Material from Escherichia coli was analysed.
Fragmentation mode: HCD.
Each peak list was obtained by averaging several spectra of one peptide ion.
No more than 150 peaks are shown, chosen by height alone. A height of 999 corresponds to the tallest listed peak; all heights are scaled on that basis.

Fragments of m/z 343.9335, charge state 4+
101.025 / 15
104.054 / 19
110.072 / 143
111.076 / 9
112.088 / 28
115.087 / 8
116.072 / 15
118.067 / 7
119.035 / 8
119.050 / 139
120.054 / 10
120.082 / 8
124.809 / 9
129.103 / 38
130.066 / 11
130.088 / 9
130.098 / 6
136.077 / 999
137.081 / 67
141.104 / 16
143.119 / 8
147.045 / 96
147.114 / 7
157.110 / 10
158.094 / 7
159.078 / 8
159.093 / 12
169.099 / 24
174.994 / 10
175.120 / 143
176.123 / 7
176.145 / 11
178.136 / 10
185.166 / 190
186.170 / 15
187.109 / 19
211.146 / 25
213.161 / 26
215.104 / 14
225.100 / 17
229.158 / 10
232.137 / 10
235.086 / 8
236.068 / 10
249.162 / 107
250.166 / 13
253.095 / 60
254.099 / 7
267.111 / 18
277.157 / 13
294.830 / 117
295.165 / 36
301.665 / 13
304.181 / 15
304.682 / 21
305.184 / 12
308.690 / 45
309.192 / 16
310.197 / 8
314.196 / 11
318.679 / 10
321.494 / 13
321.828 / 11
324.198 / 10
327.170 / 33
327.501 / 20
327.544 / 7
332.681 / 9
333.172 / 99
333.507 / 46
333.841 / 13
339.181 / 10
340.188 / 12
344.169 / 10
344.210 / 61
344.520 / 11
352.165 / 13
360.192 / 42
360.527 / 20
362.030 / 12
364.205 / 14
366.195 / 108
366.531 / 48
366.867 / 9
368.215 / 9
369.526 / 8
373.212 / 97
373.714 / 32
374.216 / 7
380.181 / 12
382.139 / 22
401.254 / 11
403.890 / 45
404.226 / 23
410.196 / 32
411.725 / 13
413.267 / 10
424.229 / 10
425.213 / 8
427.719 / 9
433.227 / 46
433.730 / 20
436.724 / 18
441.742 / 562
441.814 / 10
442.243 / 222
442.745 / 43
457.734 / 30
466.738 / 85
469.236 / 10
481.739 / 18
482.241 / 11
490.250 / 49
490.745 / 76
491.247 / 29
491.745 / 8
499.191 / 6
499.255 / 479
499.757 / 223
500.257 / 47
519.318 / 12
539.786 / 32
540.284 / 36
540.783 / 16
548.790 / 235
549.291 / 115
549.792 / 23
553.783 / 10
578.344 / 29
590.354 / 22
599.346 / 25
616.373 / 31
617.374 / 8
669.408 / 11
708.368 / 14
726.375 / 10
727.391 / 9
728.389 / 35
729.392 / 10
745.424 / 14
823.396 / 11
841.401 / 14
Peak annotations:
- 110.07: H immonium
- 111.08: H immonium isotope
- 112.09: R-NH3 immonium
- 136.08: Y immonium
- 137.08: Y immonium isotope
- 157.11: y1-H2O
- 158.09: y1-NH3
- 159.09: W immonium
- 175.12: y1
- 176.12: y1 isotope
- 185.17: internal LV-CO
- 186.17: internal LV-CO isotope
- 187.11: internal VD-CO
- 213.16: internal LV
- 215.10: internal VD
- 225.10: internal DH-CO
- 249.16: a2
- 250.17: a2 isotope
- 253.10: internal DH
- 254.10: internal DH isotope
- 267.11: internal HE
- 277.16: b2
- 294.83: y6 3+
- 295.17: y6 3+ isotope
- 308.69: y4 2+
- 309.19: y4 2+ isotope
- 314.20: y2-NH3
- 333.17: y7 3+
- 333.51: y7 3+ isotope
- 333.84: y7 3+ 2nd isotope
- 352.17: internal VDH
- 364.21: y5-H2O 2+
- 366.20: y8 3+
- 366.53: y8 3+ isotope
- 366.87: y8 3+ 2nd isotope
- 373.21: y5 2+
- 373.71: y5 2+ isotope
- 374.22: y5 2+ 2nd isotope
- 382.14: internal DHE
- 403.89: y9 3+
- 404.23: y9 3+ isotope
- 413.27: y3-NH3
- 433.23: y6-NH3 2+
- 433.73: y6-NH3 2+ isotope
- 441.74: y6 2+
- 442.24: y6 2+ isotope
- 442.75: y6 2+ 2nd isotope
- 490.25: y7-H2O 2+
- 490.75: y7-NH3 2+
- 491.25: y7-NH3 2+ isotope
- 491.75: y7-NH3 2+ 2nd isotope
- 499.26: y7 2+
- 499.76: y7 2+ isotope
- 500.26: y7 2+ 2nd isotope
- 539.79: y8-H2O 2+
- 540.28: y8-H2O 2+ isotope
- 540.78: y8-H2O 2+ 2nd isotope
- 548.79: y8 2+
- 549.29: y8 2+ isotope
- 549.79: y8 2+ 2nd isotope
- 599.35: y4-NH3
- 616.37: y4
- 617.37: y4 isotope
- 728.39: y5-NH3
- 729.39: y5-NH3 isotope
Peptide: YLVDHEWVRR - 99%
Monoisotopic mass: 1371.7048 Da; Matched intensity: 79%; Cleavages seen: 7 of 9; From protein: Aerobic glycerol-3-phosphate dehydrogenase (glpD, P13035); Residues: 453-462; Protein's organism: Escherichia coli; Residues the ladder does not order: W7-R9